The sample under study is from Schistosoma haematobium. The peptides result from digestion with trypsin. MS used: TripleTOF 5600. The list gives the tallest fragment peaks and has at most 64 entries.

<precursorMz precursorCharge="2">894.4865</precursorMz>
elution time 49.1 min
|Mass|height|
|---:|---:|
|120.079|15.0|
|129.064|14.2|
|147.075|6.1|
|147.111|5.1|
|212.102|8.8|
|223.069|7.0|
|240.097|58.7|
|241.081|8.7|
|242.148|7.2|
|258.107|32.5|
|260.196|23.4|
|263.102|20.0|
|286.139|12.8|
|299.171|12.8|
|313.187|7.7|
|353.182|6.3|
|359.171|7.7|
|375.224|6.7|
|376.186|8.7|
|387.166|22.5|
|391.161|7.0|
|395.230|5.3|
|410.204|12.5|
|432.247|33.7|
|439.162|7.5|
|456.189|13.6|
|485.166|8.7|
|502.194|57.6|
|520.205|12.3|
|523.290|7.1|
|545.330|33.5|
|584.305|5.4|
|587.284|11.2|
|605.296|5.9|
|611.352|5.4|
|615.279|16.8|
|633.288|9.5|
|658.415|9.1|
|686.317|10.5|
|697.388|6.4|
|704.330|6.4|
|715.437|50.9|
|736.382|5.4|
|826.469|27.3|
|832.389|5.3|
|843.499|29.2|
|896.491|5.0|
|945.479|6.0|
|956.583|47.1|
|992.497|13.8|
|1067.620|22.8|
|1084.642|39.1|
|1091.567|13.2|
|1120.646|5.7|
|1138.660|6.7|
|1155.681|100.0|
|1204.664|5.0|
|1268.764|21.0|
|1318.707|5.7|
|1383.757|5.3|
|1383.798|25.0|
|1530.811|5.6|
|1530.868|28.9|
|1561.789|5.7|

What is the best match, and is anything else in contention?
EQFDIAQLQGLLGDLK (0.99)

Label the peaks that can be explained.
147.111: y1 +K
260.196: y2 +L
375.224: y3 +D
432.247: y4 +G
545.330: y5 +L
658.415: y6 +L
715.437: y7 +G
843.499: y8 +Q
956.583: y9 +L
1084.642: y10 +Q
1155.681: y11 +A
1268.764: y12 +I
1383.798: y13 +D
1530.868: y14 +F
258.107: b2 +EQ
520.205: b4 +FD
633.288: b5 +I
704.330: b6 +A
832.389: b7 +Q
945.479: b8 +L
826.469: y8-NH3
1067.620: y10-NH3
1138.660: y11-NH3
240.097: b2-H2O
241.081: b2-NH3
387.166: b3-H2O
502.194: b4-H2O
615.279: b5-H2O
686.317: b6-H2O
605.296: a5
263.102: int. FD
286.139: int. LGD
299.171: int. LQG
313.187: int. IAQ
376.186: int. FDI
391.161: int. QFD
120.079: imm. F

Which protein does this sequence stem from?
Cathepsin B-like cysteine proteinase (MS3_00010007, A0A922LTV6), residues 82 to 97; it is shared, with other genes numbering 1.